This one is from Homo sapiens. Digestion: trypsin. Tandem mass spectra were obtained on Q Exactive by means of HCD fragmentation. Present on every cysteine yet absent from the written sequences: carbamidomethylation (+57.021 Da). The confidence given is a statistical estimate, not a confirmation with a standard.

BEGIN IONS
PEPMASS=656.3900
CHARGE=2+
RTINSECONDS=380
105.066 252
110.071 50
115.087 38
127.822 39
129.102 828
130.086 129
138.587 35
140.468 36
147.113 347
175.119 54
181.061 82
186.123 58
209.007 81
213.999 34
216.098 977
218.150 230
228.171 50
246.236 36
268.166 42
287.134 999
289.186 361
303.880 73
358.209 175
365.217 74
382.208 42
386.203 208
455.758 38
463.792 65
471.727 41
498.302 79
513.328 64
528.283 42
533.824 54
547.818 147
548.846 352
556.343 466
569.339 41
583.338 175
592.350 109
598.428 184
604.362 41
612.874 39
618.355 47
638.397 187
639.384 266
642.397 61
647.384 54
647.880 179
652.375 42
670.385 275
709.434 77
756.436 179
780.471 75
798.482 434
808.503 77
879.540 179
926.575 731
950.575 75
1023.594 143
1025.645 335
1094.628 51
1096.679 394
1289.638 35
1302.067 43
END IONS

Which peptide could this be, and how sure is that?
#1 SQAVKKNPGIAAK (prob. 99%)

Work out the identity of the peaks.
y1 +K: 147.113
y2 +A: 218.150
y3 +A: 289.186
y6 +PGI: 556.343
y7 +N: 670.385
y8 +K: 798.482
y9 +K: 926.575
y9++: 463.792
y10 +V: 1025.645
y10++: 513.328
y11 +A: 1096.679
y11++: 548.846
y12++ +Q: 612.874
b2 +SQ: 216.098
b3 +A: 287.134
b4 +V: 386.203
b6 +KK: 642.397
b7 +N: 756.436
b9++ +PG: 455.758
b10 +I: 1023.594
b11 +A: 1094.628
b11++: 547.818
b12++ +A: 583.338
y1-H2O: 129.102
y1-NH3: 130.086
y12-NH3++: 604.362
a4: 358.209
prec-H2O++: 647.384
prec-NH3++: 647.880
internal-VK: 228.171
internal-PGI: 268.166
internal-NPGI: 382.208

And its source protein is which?
PALM2-AKAP2 fusion protein (PALM2AKAP2, Q9Y2D5), residues 459 to 471.

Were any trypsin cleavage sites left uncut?
Cleavage was missed after K5 and K6, for a total of 2.

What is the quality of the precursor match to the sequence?
The theoretical m/z is 656.3908, which gives an error of -1.2 ppm.